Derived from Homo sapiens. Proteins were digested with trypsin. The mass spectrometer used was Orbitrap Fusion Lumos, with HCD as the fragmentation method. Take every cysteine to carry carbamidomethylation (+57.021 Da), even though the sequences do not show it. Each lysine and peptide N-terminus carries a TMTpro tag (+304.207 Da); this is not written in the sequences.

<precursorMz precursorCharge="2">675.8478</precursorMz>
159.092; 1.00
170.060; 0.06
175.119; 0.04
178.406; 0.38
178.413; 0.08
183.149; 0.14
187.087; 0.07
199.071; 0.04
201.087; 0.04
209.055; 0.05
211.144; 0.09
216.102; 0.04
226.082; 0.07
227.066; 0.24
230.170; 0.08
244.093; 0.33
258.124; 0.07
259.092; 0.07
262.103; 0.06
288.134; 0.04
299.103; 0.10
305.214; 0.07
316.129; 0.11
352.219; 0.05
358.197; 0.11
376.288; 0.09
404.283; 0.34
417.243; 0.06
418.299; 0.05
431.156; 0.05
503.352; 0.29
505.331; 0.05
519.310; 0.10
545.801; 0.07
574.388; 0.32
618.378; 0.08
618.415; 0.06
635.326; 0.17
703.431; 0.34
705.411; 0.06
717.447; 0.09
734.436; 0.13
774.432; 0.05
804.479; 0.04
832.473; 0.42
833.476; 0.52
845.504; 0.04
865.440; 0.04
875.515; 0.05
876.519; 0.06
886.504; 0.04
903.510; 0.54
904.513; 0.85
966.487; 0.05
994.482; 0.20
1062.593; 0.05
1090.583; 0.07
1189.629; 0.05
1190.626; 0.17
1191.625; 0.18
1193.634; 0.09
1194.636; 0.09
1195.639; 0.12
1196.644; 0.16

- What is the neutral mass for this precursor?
  Taking the proton mass 1.00728 off the m/z and then multiplying by 2 gives 1349.681 Da.

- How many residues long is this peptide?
  Length: 9 residues.

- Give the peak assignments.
  159.092 immonium W, 244.093 y2-H2O, 262.103 y2, 305.214 tag ion, 376.288 a1, 404.283 b1, 431.156 y3-NH3, 503.352 b2, 574.388 b3, 703.431 b4, 804.479 a5, 832.473 b5, 875.515 a6, 903.510 b6

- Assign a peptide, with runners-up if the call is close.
  VVAEEAWEN
Estimated confidence: 99%

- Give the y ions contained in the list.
  y2.

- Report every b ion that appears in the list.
  b1, b2, b3, b4, b5 and b6.

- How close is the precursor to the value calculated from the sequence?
  The calculated m/z is 675.8467, so the error is +1.7 ppm.

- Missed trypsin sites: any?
  Count: 0.